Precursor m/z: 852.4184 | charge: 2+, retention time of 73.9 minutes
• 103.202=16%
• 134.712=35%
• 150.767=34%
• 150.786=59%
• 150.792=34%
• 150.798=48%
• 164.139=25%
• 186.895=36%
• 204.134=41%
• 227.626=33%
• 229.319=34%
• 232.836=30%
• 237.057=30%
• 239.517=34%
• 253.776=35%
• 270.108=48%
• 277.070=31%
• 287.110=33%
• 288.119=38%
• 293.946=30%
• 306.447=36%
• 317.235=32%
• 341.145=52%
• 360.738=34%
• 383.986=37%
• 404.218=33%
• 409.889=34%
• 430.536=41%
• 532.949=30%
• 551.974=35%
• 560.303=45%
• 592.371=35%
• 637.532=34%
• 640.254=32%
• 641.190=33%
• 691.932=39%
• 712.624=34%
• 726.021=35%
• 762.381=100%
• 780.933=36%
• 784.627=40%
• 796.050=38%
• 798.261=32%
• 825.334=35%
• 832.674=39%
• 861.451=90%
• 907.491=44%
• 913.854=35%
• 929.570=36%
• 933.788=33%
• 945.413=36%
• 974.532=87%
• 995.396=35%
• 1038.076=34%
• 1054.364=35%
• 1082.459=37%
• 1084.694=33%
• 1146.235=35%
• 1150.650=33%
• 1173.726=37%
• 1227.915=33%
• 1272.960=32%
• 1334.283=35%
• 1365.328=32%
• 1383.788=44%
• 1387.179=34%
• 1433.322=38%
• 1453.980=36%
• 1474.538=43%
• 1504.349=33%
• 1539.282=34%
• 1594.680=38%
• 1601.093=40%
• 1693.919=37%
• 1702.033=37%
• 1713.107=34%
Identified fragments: 204.134 (y2) | 560.303 (y5) | 762.381 (y7) | 861.451 (y8) | 974.532 (y9) | 288.119 (b3) | 270.108 (b3-H2O) | 341.145 (b4-H2O)
Best candidate: ADTAENQLVMANELGK
Confidence: 0.90
Not ruled out: -
Calculated mass: 1702.8196 Da
Protein: Molybdenum cofactor carrier protein (MCP, Q8RV61)
Residues: 16-31
Residues the ladder does not order: A1-T3, A4-Q7, M10-A11, N12-L14, G15-K16

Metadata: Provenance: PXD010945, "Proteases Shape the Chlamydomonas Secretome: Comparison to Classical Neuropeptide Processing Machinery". Source species: Chlamydomonas reinhardtii. Soluble mating secretome separated by SDS-PAGE, gel slices in-gel digested with trypsin; nanoUPLC C18 reversed-phase, 3-35% acetonitrile gradient, Orbitrap Fusion DDA; Mascot search. Sample details: material: soluble secretome of mating gametes; extract: SDS-PAGE gel slice, tryptic digest. The proteins were cleaved with trypsin. Instrument used: Orbitrap Fusion.